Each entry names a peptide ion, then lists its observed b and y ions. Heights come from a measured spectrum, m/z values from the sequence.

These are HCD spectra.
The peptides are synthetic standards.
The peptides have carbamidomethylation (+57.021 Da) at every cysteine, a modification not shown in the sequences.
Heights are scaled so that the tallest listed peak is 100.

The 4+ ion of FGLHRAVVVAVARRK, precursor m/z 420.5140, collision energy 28
- (147.113 7) [y1]
- (205.097 4) [b2]
- (228.131 1) [b6^3+]
- (303.214 1) [y2]
- (306.174 1) [b5^2+]
- (315.214 1) [y5^2+]
- (318.181 1) [b3]
- (341.693 2) [b6^2+]
- (350.732 1) [y6^2+]
- (391.227 2) [b7^2+]
- (400.267 4) [y7^2+]
- (408.939 5) [y11^3+]
- (440.761 1) [b8^2+]
- (449.801 6) [y8^2+]
- (454.625 23) [y12^3+]
- (490.295 1) [b9^2+]
- (492.320 23) [y13^3+]
- (499.335 2) [y9^2+]
- (511.327 100) [y14^3+]
- (530.352 19) [y4]
- (534.854 3) [y10^2+]

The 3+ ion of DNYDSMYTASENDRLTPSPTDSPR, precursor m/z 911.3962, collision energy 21
- (230.077 45) [b2]
- (336.669 1) [y6^2+]
- (359.204 9) [y3]
- (393.140 13) [b3]
- (428.712 17) [y8^2+]
- (479.235 3) [y9^2+]
- (508.167 15) [b4]
- (595.199 12) [b5]
- (613.828 3) [y11^2+]
- (671.341 2) [y12^2+]
- (672.331 5) [y6]
- (726.240 9) [b6]
- (728.363 10) [y13^2+]
- (759.363 2) [y7]
- (792.884 15) [y14^2+]
- (831.820 3) [b14^2+]
- (836.400 49) [y15^2+]
- (856.416 47) [y8]
- (871.919 44) [y16^2+]
- (888.362 5) [b15^2+]
- (889.303 11) [b7]
- (922.443 92) [y17^2+]
- (938.886 18) [b16^2+]
- (957.464 7) [y9]
- (990.351 6) [b8]
- (1003.974 100) [y18^2+]
- (1030.929 1) [b18^2+]
- (1061.388 4) [b9]
- (1069.495 32) [y19^2+]
- (1113.011 52) [y20^2+]
- (1170.524 56) [y21^2+]
- (1252.056 23) [y22^2+]
- (1876.765 1) [b16]

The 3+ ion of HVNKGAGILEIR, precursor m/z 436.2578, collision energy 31
- (175.119 18) [y1]
- (237.135 28) [b2]
- (240.140 2) [b4^2+]
- (265.668 4) [y4^2+]
- (268.651 11) [b5^2+]
- (288.203 62) [y2]
- (304.169 14) [b6^2+]
- (322.211 1) [y5^2+]
- (332.680 6) [b7^2+]
- (351.178 4) [b3]
- (389.222 9) [b8^2+]
- (414.751 1) [y8^2+]
- (417.246 41) [y3]
- (445.764 3) [b9^2+]
- (478.798 8) [y9^2+]
- (479.272 8) [b4]
- (510.285 5) [b10^2+]
- (530.330 100) [y4]
- (535.819 10) [y10^2+]
- (585.354 9) [y11^2+]
- (607.331 4) [b6]
- (643.414 14) [y5]
- (664.353 11) [b7]
- (700.435 45) [y6]
- (771.472 15) [y7]
- (777.437 6) [b8]
- (828.494 26) [y8]
- (890.521 1) [b9]
- (956.589 2) [y9]
- (1019.563 1) [b10]

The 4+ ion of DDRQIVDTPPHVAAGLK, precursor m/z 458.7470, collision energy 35
- (147.113 21) [y1]
- (230.150 1) [y5^2+]
- (231.061 2) [b2]
- (258.114 5) [b4^2+]
- (260.197 4) [y2]
- (297.180 1) [y9^3+]
- (314.656 2) [b5^2+]
- (317.218 3) [y3]
- (348.214 18) [y7^2+]
- (364.190 1) [b6^2+]
- (387.162 14) [b3]
- (388.255 4) [y4]
- (396.740 28) [y8^2+]
- (402.228 1) [y12^3+]
- (445.266 100) [y9^2+]
- (459.293 22) [y5]
- (495.790 10) [y10^2+]
- (515.221 50) [b4]
- (534.642 1) [y15^3+]
- (553.304 6) [y11^2+]
- (558.361 8) [y6]
- (569.280 1) [b10^2+]
- (602.838 3) [y12^2+]
- (628.305 36) [b5]
- (659.380 1) [y13^2+]
- (695.420 7) [y7]
- (727.373 2) [b6]
- (792.473 20) [y8]
- (842.400 1) [b7]
- (889.525 8) [y9]
- (990.573 1) [y10]
- (1105.600 1) [y11]

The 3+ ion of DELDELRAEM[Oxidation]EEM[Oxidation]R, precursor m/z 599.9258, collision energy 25
- (245.077 50) [b2]
- (322.154 1) [y2]
- (358.161 7) [b3]
- (364.141 1) [y5^2+]
- (451.197 1) [y3]
- (464.181 1) [y7^2+]
- (473.188 3) [b4]
- (542.232 7) [y8^2+]
- (580.240 2) [y4]
- (598.774 14) [y9^2+]
- (602.230 1) [b5]
- (663.295 22) [y10^2+]
- (720.808 87) [y11^2+]
- (727.275 2) [y5]
- (777.350 100) [y12^2+]
- (927.355 1) [y7]

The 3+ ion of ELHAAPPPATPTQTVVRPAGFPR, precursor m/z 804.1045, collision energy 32
- (380.193 20) [b3]
- (451.230 15) [b4]
- (522.267 19) [b5]
- (713.402 5) [y13^2+]
- (847.970 9) [y16^2+]
- (896.497 25) [y17^2+]
- (945.023 100) [y18^2+]
- (980.542 20) [y19^2+]
- (1016.060 17) [y20^2+]

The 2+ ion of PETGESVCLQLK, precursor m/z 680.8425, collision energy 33
- (147.113 37) [y1]
- (227.103 100) [b2]
- (260.197 24) [y2]
- (328.150 26) [b3]
- (385.172 8) [b4]
- (388.255 14) [y3]
- (501.340 16) [y4]
- (514.214 13) [b5]
- (601.246 4) [b6]
- (661.370 31) [y5]
- (700.315 4) [b7]
- (760.439 11) [y6]
- (847.471 25) [y7]
- (976.513 11) [y8]
- (1033.535 32) [y9]
- (1134.582 65) [y10]
- (1263.625 26) [y11]

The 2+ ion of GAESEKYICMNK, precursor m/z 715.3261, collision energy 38
- (129.066 89) [b2]
- (147.113 50) [y1]
- (258.108 37) [b3]
- (261.156 96) [y2]
- (345.140 16) [b4]
- (392.196 34) [y3]
- (474.183 16) [b5]
- (478.738 8) [y7^2+]
- (552.227 100) [y4]
- (586.776 9) [y9^2+]
- (602.278 17) [b6]
- (651.297 5) [y10^2+]
- (665.311 47) [y5]
- (686.815 4) [y11^2+]
- (765.341 60) [b7]
- (828.374 63) [y6]
- (878.425 37) [b8]
- (956.469 36) [y7]
- (1038.456 12) [b9]
- (1085.512 10) [y8]
- (1169.497 4) [b10]
- (1172.544 19) [y9]
- (1283.539 2) [b11]
- (1301.586 6) [y10]

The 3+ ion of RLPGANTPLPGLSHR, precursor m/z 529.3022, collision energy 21
- (175.119 2) [y1]
- (200.109 1) [y3^2+]
- (248.156 1) [b5^2+]
- (256.651 1) [y4^2+]
- (270.192 4) [b2]
- (305.177 3) [b6^2+]
- (312.178 1) [y2]
- (333.688 100) [y6^2+]
- (355.701 45) [b7^2+]
- (390.230 5) [y7^2+]
- (399.210 3) [y3]
- (404.227 30) [b8^2+]
- (424.267 1) [b4]
- (438.756 36) [y8^2+]
- (460.769 23) [b9^2+]
- (489.280 5) [y9^2+]
- (495.304 4) [b5]
- (509.296 4) [b10^2+]
- (512.294 2) [y4]
- (537.806 2) [b11^2+]
- (546.301 1) [y10^2+]
- (569.315 6) [y5]
- (594.348 1) [b12^2+]
- (609.347 13) [b6]
- (637.864 1) [b13^2+]
- (658.857 2) [y13^2+]
- (666.368 100) [y6]
- (706.394 1) [b14^2+]
- (710.394 34) [b7]
- (715.399 1) [y14^2+]
- (779.452 5) [y7]
- (876.505 23) [y8]
- (920.531 27) [b9]
- (977.553 1) [y9]
- (1074.605 1) [b11]